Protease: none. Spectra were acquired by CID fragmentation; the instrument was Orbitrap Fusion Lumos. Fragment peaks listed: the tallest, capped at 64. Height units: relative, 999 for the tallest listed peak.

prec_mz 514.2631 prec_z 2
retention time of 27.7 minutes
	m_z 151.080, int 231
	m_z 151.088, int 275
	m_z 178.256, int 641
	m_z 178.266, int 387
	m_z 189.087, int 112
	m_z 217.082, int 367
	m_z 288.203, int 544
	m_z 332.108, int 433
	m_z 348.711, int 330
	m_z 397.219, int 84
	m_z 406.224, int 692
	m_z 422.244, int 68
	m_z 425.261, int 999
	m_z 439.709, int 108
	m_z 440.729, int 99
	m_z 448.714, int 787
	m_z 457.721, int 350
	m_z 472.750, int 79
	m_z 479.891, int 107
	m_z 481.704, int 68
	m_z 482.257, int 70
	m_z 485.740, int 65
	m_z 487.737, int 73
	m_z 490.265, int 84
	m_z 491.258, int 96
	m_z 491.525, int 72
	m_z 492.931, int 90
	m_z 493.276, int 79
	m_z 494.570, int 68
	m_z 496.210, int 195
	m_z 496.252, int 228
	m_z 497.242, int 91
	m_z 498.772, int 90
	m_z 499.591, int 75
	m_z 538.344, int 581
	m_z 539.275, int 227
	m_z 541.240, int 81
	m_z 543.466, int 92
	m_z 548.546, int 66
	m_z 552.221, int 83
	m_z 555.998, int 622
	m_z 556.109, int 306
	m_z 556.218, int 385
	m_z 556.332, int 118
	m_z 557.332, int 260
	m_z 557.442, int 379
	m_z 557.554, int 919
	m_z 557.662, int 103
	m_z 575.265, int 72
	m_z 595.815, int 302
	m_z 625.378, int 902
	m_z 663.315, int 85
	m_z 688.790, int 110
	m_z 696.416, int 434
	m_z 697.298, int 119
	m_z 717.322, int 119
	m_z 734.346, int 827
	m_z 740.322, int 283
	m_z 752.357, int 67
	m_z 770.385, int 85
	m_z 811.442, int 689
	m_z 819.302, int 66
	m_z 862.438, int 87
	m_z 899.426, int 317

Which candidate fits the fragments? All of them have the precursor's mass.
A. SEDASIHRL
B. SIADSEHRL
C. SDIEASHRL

The answer is A.

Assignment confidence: confident, 99%
Matched peaks: y2 (288.203), y3 (425.261), y4 (538.344), y5 (625.378), y6 (696.416), y6^2 (348.711), y7 (811.442), y7^2 (406.224), b2 (217.082), b3 (332.108), b7 (740.322), b8^2 (448.714), y7-H2O^2 (397.219), b8-H2O^2 (439.709), a2 (189.087)
Looks chimeric with: KENYAGAKF (2+, m/z 514.26): y5 (493.276), b7 (734.346), y7 (770.385), b8 (862.438), y8 (899.426)